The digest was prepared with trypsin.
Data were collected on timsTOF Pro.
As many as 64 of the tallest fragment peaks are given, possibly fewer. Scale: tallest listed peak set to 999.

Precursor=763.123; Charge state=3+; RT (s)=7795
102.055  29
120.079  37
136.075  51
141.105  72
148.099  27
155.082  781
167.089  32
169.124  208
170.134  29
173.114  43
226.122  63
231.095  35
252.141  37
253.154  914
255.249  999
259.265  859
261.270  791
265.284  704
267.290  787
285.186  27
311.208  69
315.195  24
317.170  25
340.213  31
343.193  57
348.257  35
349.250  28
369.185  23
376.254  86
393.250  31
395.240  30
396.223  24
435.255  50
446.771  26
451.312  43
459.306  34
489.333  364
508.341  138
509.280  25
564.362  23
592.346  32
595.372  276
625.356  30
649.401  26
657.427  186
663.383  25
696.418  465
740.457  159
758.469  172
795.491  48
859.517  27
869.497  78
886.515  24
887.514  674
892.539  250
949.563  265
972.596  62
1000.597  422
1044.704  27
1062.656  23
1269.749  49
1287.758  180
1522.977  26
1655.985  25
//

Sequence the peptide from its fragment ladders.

The 3+ precursor ion, m/z 763.123, has neutral mass 2286.347 Da.

y ladder (C-terminus first), start = water + proton (19.018):
y1 451.312: +432.294 = K(+304.21)
y2 508.341: +57.029 = G
y3 595.372: +87.031 = S
y4 696.418: +101.046 = T
y5 795.491: +99.073 = V
y6 892.539: +97.048 = P
y7 949.563: +57.024 = G
y8 1062.656: +113.093 = L/I
y? 1287.758: +225.102 = a gap that fits P + Q (order open)
The gap from the last y ion to the whole peptide (MH+) is 999.60, which corresponds to a gap, not read here

Reading the b ions from the N-terminus, with a proton (1.007) as the start:
b1 376.254: +375.247 = A with the terminal +304.21
b2 489.333: +113.079 = L/I
b4 657.427: +168.094 = a gap that fits A + P (order open)
b5 758.469: +101.042 = T
b6 887.514: +129.045 = E
b7 1000.597: +113.083 = L/I

The steps fix (tmtpro)-AL[168.094 Da]TEL[225.102 Da]LGPVTSGK(tmtpro), where a mass stands for residues that they leave open. Leu and Ile weigh the same, so both are written L.

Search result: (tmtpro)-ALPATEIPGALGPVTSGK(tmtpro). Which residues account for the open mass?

Gap 168.094 -> PA (168.090)
Gap 225.102 -> PGA (225.111)
Total: 2286.344 Da calculated, 2286.347 Da from the precursor.

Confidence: near certain
Ions assigned: 102.055 is Imm-E, 348.257 is a1, 376.254 is b1, 396.223 is int. PGALG, 446.771 is y6²⁺, 451.312 is y1, 489.333 is b2, 508.341 is y2, 595.372 is y3, 657.427 is b4, 696.418 is y4, 740.457 is b5-H2O, 758.469 is b5, 795.491 is y5, 859.517 is a6, 869.497 is b6-H2O, 887.514 is b6, 892.539 is y6, 949.563 is y7, 972.596 is a7, 1000.597 is b7, 1062.656 is y8, 1269.749 is y11-H2O, 1287.758 is y11